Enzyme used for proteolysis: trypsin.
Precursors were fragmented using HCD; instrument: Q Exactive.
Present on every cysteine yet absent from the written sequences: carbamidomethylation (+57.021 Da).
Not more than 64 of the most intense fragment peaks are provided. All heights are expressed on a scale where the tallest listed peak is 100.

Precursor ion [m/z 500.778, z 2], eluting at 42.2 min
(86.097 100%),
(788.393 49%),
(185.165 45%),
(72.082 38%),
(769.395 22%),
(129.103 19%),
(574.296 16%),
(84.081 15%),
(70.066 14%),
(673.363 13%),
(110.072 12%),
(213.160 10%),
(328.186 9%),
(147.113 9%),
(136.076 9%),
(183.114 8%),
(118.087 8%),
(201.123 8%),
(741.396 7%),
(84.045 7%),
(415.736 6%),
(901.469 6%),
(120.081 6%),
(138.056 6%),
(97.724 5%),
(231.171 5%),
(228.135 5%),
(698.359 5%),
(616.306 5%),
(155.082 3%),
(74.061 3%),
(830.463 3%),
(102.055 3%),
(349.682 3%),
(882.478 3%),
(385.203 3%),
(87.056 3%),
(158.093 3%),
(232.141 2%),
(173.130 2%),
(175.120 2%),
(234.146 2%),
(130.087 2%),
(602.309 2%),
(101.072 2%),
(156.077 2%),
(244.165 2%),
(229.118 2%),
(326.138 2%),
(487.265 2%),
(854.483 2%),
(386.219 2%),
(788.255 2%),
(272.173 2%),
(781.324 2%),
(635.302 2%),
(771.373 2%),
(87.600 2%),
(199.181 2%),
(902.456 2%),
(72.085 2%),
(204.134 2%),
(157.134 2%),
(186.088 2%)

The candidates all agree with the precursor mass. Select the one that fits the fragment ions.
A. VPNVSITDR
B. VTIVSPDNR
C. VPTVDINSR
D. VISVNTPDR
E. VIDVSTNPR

Answer: E, VIDVSTNPR. b and y ion matches: 2 for A, 3 for B, 2 for C, 4 for D and 10 for E.

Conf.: firm
Peaks accounted for: 175.120 y1, 272.173 y2, 386.219 y3, 487.265 y4, 574.296 y5, 673.363 y6, 788.393 y7, 901.469 y8, 213.160 b2, 328.186 b3, 158.093 y1-NH3, 771.373 y7-NH3, 185.165 a2, 201.123 internal ID-CO, 229.118 internal ID, 70.066 imm(P), 72.082 imm(V), 74.061 imm(T), 86.097 imm(L/I), 87.056 imm(N)